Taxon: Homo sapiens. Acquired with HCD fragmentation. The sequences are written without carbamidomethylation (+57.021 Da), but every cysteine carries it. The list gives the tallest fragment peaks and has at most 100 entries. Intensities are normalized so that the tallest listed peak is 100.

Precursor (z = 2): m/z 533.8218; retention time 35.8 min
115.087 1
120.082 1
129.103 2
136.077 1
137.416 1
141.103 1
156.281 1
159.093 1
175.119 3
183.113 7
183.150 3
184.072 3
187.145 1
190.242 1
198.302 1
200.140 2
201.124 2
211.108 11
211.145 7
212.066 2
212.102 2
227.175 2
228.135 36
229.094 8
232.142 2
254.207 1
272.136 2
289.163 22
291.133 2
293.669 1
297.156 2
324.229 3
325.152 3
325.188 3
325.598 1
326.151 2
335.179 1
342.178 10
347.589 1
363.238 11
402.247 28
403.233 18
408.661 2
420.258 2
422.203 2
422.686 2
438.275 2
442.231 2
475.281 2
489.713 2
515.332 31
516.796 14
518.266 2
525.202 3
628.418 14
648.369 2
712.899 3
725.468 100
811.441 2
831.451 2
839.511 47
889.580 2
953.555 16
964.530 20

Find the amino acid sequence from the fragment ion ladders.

Given a precursor m/z of 533.8218 and a charge of 2+, the neutral mass equals 1065.629 Da.

y ladder, read from the C-terminal end, beginning with water plus a proton (19.018):
y1 175.119: +156.101 = R
y2 232.142: +57.023 = G
y3 289.163: +57.021 = G
y4 402.247: +113.084 = L/I
y5 515.332: +113.085 = L/I
y6 628.418: +113.086 = L/I
y7 725.468: +97.050 = P
y8 839.511: +114.043 = N
y9 953.555: +114.044 = N
Beyond the last y ion, up to the whole peptide (MH+): 113.08 = L/I

b-ion ladder, read starting at the N-terminus, from a single proton (1.007):
b2 228.135: +227.128 = perhaps A + R, or L/I + N, or Q + V (order unknown)
b3 342.178: +114.043 = N

Sequence matched: INNPLLIGGR (theoretical mass 1065.629 Da). These steps cannot tell L from I.

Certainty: 99%
Fragment matches:
- 175.12: y1
- 183.15: int PL-28
- 200.14: a2
- 211.11: b2-17
- 211.15: int PL
- 212.10: int NP
- 227.18: int LL
- 228.14: b2
- 229.09: int NN
- 232.14: y2
- 272.14: y3-17
- 289.16: y3
- 324.23: int PLL
- 325.15: b3-17
- 325.19: int NPL
- 342.18: b3
- 363.24: y7^2+
- 402.25: y4
- 420.26: y8^2+
- 422.20: b4-17
- 438.28: int NPLL
- 515.33: y5
- 628.42: y6
- 648.37: b6-17
- 725.47: y7
- 839.51: y8
- 953.56: y9